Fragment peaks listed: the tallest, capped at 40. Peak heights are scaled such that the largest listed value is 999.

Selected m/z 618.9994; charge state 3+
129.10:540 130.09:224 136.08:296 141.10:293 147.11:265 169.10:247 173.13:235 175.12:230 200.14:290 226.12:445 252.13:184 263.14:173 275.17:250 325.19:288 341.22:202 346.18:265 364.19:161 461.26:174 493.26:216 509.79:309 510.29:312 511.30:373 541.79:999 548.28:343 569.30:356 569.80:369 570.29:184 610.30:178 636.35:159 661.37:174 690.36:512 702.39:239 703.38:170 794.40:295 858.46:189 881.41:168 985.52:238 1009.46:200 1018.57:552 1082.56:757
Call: APQVYTIPPPK[+57.0215]EQMAK (0.15); or APQVYTIPPPKEQM[+57.0215]AK (0.10); or APQVYTIPPPKE[+57.0215]QMAK (0.10); or other (0.65)
Measured neutral mass: 1853.976 Da
Marked peaks, assuming the first: y1-18 (129.10); y1-17 (130.09); imm(Y) (136.08); a2 (141.10); y1 (147.11); b2 (169.10); y2-18 (200.14); int(PQV) (325.19); int(VYT-18) (346.18); int(VYT) (364.19); y8^2 (493.26); y9^2 (541.79); int(PQVYTI) (702.39); y8 (985.52); y9 (1082.56)

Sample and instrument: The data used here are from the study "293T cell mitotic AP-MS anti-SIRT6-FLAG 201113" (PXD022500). Sample organism: Homo sapiens. The sample: strain: HEK293T; material: cells; treatment: paclitaxel (mitotic arrest); time: mitosis; medium: DMEM with 10% fetal bovine serum; extract: anti-FLAG immunoprecipitation, in-gel digest. The peptides come from proteins digested with trypsin. Run on Q Exactive HF, fragmented with HCD.